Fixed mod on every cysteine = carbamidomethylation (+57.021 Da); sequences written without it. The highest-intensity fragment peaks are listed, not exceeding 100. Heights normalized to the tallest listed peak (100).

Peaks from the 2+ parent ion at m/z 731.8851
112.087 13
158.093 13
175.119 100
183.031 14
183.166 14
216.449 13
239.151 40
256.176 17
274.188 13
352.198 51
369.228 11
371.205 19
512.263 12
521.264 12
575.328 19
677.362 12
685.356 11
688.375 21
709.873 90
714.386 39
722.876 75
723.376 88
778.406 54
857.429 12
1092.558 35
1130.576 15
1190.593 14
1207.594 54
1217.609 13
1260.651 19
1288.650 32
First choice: VRDNSITATTASAR
Certainty: very high
PTMs: none; Chemical formula: C58H103N21O23; Monoisotopic mass: 1461.7536 Da; Precursor mass error: +1.4 ppm; Bonds covered: 7 of 13; Protein: Pyruvate carboxylase (FRAAL0680, Q0RSV0); Location: 1083-1096; Precursor neutral mass: 1461.756 Da
Ion assignments: y1 (175.119); precursor-NH3++ (723.376); precursor-H2O++ (722.876); y8 (778.406); y12 (1207.594); b2-NH3 (239.151); y11 (1092.558); b13 (1288.650); b3 (371.205); a13 (1260.651); b2 (256.176); b11 (1130.576); b12 (1217.609); immonium R-NH3 (112.087); y1-NH3 (158.093); y7 (677.362); b10-H2O++ (521.264); b6 (685.356)

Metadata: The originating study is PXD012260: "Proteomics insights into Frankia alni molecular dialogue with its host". Sample organism: Frankia alni ACN14a. Sample conditions: strain: ACN14a. Cleavage enzyme: trypsin. Which instrument? Q Exactive.